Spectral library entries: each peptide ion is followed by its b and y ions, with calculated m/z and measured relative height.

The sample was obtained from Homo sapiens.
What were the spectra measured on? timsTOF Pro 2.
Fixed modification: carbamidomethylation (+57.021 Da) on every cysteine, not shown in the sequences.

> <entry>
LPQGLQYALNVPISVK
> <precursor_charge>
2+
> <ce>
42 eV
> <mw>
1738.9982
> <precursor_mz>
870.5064
      m/e    I(rel) Annotation
-----------------------------
  211.144        74        b2
  333.213        82        y3
  339.203        23        b3
  396.224        39        b4
  509.308        38        b5
  543.350        60        y5
  637.367        18        b6
  642.419        46        y6
  756.461        26        y7
  800.430        41        b7
  869.545        24        y8
  871.467        49        b8
  940.583       100        y9
  984.551        30        b9
 1098.594        33       b10
 1103.646        44       y10
 1197.663        39       b11
 1231.704        30       y11
 1294.715        71       b12
 1401.810        43       y13
//

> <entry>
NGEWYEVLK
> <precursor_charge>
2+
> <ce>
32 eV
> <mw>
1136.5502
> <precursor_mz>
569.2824
      m/e    I(rel) Annotation
-----------------------------
  260.197       100        y2
  301.114        51        b3
  487.194        46        b4
  488.308        37        y4
  651.371        50        y5
  837.451        76        y6
  878.368        36        b7
  966.493        33        y7
//

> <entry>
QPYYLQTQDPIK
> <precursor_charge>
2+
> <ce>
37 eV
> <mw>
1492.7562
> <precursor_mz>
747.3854
      m/e    I(rel) Annotation
-----------------------------
  357.250        92        y3
  472.277       100        y4
  600.335        71        y5
  665.329        61        b5
  701.383        12        y6
  829.441        45        y7
  942.525        52        y8
 1105.589        44        y9
 1268.652        39       y10
//